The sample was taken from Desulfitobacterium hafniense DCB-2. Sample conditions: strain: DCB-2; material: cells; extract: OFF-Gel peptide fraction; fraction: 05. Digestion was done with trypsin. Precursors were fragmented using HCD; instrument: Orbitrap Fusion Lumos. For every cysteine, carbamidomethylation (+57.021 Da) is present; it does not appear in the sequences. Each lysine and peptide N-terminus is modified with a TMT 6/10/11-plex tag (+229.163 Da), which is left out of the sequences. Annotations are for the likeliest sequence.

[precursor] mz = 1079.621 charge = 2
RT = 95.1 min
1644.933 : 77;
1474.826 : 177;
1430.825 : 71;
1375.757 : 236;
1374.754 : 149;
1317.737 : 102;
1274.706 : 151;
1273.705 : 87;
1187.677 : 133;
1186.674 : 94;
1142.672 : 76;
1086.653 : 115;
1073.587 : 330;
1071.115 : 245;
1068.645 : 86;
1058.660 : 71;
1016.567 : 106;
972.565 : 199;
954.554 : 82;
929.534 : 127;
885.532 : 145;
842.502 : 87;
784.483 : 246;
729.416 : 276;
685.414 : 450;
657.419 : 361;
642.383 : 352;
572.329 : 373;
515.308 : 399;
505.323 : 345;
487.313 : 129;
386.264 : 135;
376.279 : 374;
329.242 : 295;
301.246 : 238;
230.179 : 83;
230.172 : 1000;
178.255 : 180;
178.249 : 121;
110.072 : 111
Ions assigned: 376.279 (y1 +K) | 505.323 (y2 +E) | 642.383 (y3 +H) | 729.416 (y4 +S) | 842.502 (y5 +L) | 929.534 (y6 +S) | 1016.567 (y7 +S) | 1073.587 (y8 +G) | 1186.674 (y9 +I) | 1273.705 (y10 +S) | 1374.754 (y11 +T) | 329.242 (b1 +V) | 386.264 (b2 +G) | 515.308 (b3 +E) | 572.329 (b4 +G) | 685.414 (b5 +I) | 784.483 (b6 +V) | 885.532 (b7 +T) | 972.565 (b8 +S) | 1142.672 (b10 +IG) | 954.554 (b8-H2O) | 301.246 (a1) | 487.313 (a3) | 657.419 (a5) | 1071.115 (parent-NH3²⁺) | 110.072 (immonium H) | 230.172 (cleaved tag) | 1187.677 (y9+i) | 1375.757 (y11+i)
Ranking:
1. VGEGIVTSIGSSLSHEK [confident]
Elemental formula: C88[13C]8H162N22[15N]2O31; Monoisotopic mass: 2157.2047 Da; Share of listed intensity explained: 85%; Backbone bonds with an ion: 16 of 16; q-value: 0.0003; Taxon: Desulfitobacterium hafniense; Stretches of unproven order: none